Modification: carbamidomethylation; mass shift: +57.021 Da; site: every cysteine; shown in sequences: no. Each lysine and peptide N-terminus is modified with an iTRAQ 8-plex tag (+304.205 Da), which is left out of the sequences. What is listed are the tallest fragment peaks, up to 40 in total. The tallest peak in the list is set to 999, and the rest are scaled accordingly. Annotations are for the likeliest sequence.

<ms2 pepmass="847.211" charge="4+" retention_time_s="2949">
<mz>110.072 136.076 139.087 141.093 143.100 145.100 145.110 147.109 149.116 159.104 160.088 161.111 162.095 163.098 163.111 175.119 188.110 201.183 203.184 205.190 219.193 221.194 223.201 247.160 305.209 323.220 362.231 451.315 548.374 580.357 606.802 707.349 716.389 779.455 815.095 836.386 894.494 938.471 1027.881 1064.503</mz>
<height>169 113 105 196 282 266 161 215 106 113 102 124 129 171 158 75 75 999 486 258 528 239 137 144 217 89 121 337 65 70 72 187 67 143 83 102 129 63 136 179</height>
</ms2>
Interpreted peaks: 451.315 = y1 +K | 580.357 = y2 +E | 779.455 = y4 +AQ | 894.494 = y5 +D | 362.231 = b1 +G | 707.349 = b4 +TED | 836.386 = b5 +E | 1064.503 = b7 +LD | 938.471 = b11++ | 136.076 = immonium Y | 305.209 = whole tag
ID: GTEDELDKYSEALKDAQEK, almost certain, 99%
PTMs: only the fixed ones | Share of listed intensity explained: 22%

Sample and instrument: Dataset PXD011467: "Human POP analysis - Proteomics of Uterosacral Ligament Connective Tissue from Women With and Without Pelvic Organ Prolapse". Sample species: Homo sapiens. Tissue ground in liquid nitrogen, extracted in SDS/DTT/Tris buffer at 95 °C with sonication, tryptic digestion, iTRAQ labelling, LC-MS/MS on a Q Exactive. Sample details: material: uterosacral ligament connective tissue. Digested with trypsin. Spectra from Q Exactive.